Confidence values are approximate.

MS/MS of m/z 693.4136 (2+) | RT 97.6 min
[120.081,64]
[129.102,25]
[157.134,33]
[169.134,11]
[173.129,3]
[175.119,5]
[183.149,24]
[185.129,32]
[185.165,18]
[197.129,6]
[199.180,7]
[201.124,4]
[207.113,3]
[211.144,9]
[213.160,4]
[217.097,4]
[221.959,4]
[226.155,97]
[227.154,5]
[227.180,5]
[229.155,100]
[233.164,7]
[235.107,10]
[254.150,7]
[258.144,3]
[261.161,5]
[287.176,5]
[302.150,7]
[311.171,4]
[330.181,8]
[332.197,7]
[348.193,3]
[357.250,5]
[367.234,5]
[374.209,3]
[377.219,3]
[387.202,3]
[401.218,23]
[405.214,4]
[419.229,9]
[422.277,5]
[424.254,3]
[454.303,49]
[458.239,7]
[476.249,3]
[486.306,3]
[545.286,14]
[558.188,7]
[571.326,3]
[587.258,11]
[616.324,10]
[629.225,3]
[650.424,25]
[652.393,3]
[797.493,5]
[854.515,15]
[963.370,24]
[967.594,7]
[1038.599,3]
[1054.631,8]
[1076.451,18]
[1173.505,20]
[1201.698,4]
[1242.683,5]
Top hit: ALFSIGFPVPKPI [almost certain]
Mods: none; Formula: C70H108N14O15; Calculated mass: 1384.8119 Da; Error: +0.6 ppm; Backbone bonds with an ion: 9 of 12; Source protein: Acyl-CoA dehydrogenase family member 11 (ACAD11, Q709F0); Species: Homo sapiens; Stretches of unproven order: A1-L2, P8-V9, P12-I13
Identified fragments:
  229.16 y2
  357.25 y3
  454.30 y4
  650.42 y6
  797.49 y7
  854.52 y8
  967.59 y9
  1054.63 y10
  1201.70 y11
  185.13 b2
  332.20 b3
  419.23 b4
  211.14 y2-H2O
  401.22 b4-H2O
  571.33 b6-H2O
  157.13 a2
  169.13 PV-CO internal
  173.13 SI-CO internal
  197.13 PV internal
  201.12 SI internal
  207.11 FS-CO internal
  217.10 FS-H2O internal
  226.16 PK internal
  233.16 LF-CO internal
  235.11 FS internal
  258.14 SIG internal
  261.16 LF internal
  302.15 GFP internal
  330.18 LFS-H2O internal
  348.19 LFS internal
  405.21 FSIG internal
  422.28 PVPK internal
  120.08 Imm-F

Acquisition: Source organism: Homo sapiens. Conditions of this sample: material: liver tissue; method: LC-MS/MS, Q Exactive HF. Fragmentation = HCD.